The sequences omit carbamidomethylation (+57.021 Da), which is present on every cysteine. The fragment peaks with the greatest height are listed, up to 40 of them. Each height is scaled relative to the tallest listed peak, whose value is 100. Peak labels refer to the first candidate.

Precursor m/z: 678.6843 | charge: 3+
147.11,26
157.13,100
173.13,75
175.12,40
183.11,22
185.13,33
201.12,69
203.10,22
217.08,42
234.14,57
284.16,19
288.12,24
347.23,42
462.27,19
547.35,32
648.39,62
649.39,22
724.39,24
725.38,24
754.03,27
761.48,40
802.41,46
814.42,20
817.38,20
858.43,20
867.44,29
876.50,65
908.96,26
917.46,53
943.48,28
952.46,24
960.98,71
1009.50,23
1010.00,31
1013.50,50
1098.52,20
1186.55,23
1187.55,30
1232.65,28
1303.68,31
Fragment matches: 147.11 is y1 | 234.14 is y2 | 347.23 is y3 | 547.35 is y5 | 648.39 is y6 | 761.48 is y7 | 876.50 is y8 | 1232.65 is y11 | 1303.68 is y12 | 802.41 is y15++ | 917.46 is y17++ | 960.98 is y18++ | 201.12 is b2 | 858.43 is y16-NH3++ | 952.46 is y18-NH3++ | 183.11 is b2-H2O | 284.16 is b3-H2O | 173.13 is a2 | 288.12 is internal TEG
Putative peptide: ISTEGDKANNQDLTSLLSK
Certainty: 0.99
Modified residues: none
Share of listed intensity explained: 55%
Bond coverage: 12 of 18
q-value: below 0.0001
Organism: Mus musculus
Order not fixed by the main ion series: T3-E4, G5-K7, N9-Q11, S15-L16

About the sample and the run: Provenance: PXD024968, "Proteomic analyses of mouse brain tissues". Sample from Mus musculus. Digestion of the proteins employed trypsin. The peptide ions were fragmented by HCD; the mass spectrometer was Q Exactive HF.